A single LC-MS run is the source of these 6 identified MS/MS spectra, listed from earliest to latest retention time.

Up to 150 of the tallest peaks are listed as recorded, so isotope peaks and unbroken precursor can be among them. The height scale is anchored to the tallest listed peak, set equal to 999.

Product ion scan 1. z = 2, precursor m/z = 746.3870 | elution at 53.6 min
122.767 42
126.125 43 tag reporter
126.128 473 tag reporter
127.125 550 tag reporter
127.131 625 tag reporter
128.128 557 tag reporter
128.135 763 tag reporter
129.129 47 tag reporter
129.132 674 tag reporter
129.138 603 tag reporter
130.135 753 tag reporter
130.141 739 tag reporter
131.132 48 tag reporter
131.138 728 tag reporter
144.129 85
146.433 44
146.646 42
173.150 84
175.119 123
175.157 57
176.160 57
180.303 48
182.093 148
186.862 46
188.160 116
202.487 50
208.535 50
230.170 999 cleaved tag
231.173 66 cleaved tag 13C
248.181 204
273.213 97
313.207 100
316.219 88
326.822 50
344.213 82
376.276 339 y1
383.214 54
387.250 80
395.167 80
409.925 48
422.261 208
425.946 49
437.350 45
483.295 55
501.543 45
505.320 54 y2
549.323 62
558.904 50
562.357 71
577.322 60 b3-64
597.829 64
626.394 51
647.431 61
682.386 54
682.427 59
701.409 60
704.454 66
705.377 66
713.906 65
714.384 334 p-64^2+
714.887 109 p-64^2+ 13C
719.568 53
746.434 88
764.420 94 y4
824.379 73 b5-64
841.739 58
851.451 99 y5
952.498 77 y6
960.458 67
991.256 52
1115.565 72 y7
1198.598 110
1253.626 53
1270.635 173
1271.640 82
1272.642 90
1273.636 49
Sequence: (tmt)-M(ox)YTSC(cam)VEK(tmt) (confidence 0.90)

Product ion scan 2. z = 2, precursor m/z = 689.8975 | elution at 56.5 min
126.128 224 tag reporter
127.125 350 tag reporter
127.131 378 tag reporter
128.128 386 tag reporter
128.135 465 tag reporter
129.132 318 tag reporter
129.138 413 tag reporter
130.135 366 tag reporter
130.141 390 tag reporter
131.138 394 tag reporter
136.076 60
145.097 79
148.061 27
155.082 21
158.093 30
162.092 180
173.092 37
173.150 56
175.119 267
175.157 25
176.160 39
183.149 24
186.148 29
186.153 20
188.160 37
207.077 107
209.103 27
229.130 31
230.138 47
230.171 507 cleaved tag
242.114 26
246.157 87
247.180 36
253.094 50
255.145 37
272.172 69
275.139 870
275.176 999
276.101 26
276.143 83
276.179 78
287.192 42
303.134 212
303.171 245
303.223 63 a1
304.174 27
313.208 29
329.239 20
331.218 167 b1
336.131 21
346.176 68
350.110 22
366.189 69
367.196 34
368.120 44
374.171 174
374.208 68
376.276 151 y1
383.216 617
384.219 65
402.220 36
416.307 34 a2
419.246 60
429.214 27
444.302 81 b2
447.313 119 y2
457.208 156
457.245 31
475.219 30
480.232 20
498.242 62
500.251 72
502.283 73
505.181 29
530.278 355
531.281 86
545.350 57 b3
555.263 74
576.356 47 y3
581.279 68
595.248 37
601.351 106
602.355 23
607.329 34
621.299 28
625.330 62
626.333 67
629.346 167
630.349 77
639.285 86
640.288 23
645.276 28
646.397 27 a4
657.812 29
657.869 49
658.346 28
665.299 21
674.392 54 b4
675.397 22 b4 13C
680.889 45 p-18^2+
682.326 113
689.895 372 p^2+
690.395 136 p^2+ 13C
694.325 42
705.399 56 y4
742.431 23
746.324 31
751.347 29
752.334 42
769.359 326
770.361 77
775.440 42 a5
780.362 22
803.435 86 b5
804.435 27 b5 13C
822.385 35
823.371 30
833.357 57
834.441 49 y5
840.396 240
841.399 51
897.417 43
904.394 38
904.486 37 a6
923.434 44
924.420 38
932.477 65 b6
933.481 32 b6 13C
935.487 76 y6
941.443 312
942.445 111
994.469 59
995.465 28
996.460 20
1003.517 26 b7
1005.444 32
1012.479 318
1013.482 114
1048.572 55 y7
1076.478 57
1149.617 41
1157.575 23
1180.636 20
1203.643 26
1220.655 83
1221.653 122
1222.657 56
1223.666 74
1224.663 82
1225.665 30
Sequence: (tmt)-TLTEEEAK(tmt) (confidence 0.90)

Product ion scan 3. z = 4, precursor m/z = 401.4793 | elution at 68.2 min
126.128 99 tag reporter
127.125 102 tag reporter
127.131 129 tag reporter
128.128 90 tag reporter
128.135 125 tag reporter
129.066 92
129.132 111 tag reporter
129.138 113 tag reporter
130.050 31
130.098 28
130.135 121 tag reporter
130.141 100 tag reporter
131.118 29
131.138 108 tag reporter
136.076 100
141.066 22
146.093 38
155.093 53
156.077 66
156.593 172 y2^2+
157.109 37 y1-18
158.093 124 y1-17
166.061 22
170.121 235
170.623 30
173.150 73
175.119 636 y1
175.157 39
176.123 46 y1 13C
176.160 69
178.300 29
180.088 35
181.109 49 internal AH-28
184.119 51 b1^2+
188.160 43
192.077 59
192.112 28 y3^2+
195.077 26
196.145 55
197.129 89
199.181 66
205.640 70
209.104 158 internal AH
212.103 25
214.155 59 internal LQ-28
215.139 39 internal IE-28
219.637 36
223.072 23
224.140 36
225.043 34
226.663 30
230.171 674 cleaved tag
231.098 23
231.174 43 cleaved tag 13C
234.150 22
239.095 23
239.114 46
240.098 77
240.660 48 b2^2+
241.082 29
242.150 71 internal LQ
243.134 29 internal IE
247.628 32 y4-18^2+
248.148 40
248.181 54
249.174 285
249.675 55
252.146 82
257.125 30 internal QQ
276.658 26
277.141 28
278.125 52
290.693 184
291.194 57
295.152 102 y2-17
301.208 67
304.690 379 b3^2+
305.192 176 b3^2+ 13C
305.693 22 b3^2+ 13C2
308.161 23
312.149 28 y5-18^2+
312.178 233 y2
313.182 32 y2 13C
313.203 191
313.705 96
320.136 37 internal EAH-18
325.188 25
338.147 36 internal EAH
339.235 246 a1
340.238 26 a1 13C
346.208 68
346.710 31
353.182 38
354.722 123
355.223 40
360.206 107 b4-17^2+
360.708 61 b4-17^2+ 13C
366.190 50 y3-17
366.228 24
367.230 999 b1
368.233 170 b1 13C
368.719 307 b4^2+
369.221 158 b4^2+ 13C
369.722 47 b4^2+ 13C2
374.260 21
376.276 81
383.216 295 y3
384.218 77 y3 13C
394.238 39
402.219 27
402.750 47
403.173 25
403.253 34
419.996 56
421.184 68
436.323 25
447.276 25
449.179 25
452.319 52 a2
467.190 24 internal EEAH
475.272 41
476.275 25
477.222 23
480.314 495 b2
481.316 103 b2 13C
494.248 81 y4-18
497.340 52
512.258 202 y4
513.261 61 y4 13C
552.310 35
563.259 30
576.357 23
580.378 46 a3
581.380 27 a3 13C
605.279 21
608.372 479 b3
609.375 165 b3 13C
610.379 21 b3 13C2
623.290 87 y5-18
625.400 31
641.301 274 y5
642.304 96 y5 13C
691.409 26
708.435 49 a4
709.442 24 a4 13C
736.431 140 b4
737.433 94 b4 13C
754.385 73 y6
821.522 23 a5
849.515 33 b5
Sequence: (tmt)-HLQQLIEEAHR (confidence 0.99)

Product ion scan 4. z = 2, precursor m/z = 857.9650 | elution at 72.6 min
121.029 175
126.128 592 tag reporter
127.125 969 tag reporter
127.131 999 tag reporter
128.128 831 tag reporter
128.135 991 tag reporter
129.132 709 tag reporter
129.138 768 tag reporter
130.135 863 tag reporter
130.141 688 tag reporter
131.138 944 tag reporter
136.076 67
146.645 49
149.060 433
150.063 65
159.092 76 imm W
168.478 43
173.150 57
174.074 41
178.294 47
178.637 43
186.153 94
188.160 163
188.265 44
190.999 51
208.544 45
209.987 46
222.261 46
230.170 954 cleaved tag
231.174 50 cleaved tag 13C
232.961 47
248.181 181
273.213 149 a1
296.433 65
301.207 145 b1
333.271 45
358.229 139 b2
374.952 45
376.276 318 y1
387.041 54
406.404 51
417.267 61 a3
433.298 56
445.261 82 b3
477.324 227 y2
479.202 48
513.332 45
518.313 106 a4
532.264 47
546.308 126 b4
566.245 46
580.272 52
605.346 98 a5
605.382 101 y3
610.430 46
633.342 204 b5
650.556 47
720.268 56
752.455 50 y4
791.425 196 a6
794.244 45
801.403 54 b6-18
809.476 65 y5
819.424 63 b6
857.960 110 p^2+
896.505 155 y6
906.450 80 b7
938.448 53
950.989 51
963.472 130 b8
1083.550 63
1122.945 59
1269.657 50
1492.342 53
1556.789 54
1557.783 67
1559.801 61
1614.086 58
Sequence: (tmt)-AGSTSWSGFQTK(tmt) (confidence 0.99)

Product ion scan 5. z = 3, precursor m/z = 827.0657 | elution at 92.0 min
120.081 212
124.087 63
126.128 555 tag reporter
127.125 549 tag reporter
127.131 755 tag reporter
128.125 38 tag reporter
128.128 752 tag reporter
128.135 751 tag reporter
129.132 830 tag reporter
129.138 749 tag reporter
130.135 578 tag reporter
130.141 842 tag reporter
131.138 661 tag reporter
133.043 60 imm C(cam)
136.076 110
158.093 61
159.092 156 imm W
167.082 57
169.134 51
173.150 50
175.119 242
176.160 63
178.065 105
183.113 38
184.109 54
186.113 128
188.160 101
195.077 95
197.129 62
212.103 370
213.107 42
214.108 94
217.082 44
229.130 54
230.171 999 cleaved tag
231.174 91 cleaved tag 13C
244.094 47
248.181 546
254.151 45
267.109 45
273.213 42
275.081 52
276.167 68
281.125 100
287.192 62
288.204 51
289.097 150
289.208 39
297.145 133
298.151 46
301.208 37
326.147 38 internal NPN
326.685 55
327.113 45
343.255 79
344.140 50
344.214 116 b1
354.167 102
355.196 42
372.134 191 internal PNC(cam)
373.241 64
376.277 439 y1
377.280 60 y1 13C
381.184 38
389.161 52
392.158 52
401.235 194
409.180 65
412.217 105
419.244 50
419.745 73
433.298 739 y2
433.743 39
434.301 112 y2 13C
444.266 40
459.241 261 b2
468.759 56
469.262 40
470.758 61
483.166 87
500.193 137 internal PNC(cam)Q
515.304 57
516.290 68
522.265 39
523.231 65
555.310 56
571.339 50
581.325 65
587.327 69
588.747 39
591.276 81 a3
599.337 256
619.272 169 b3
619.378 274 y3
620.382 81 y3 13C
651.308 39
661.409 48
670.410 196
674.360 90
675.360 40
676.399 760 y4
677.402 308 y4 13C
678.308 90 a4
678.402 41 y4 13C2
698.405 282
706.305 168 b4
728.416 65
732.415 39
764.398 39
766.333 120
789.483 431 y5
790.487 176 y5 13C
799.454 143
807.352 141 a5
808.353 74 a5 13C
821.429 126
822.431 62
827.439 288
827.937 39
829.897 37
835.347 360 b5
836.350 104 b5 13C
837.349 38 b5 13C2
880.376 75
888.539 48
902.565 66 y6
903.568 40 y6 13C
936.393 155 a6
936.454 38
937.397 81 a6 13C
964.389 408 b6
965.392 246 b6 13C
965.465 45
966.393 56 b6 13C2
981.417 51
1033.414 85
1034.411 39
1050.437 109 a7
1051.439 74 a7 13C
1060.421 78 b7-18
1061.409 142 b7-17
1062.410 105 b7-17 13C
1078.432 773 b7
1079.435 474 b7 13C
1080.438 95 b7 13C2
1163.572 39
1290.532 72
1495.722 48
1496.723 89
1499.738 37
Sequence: (tmt)-NDC(cam)SEENPNC(cam)QILGWGK(tmt) (confidence 0.99)

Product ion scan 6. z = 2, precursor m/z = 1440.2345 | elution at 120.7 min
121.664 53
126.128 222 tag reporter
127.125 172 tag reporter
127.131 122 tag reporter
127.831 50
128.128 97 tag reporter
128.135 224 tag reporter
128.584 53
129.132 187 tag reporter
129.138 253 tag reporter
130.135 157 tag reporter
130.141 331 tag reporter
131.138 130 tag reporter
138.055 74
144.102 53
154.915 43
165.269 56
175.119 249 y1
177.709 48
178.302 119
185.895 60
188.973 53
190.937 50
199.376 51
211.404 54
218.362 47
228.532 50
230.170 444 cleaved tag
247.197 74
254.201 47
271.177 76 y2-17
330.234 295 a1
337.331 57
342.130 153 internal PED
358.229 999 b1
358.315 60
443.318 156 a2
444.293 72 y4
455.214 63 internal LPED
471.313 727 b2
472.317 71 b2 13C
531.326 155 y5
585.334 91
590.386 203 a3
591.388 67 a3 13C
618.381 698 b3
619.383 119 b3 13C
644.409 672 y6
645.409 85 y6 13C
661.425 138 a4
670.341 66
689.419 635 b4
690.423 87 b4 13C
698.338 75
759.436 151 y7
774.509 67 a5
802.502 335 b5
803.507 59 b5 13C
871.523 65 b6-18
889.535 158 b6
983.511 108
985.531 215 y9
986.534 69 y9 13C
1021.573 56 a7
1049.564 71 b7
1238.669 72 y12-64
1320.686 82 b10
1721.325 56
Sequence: (tmt)-QLFALSC(cam)AAEEQGM(ox)LPEDLSGVIR (confidence 0.99)

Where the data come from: The sample under study is from Mus musculus. Conditions of this sample: material: spinal cord, Triton X-100 insoluble fraction; extract: 0.5% Triton X-100 insoluble fraction. Digestion protease: trypsin. The instrument used was Orbitrap Fusion Lumos.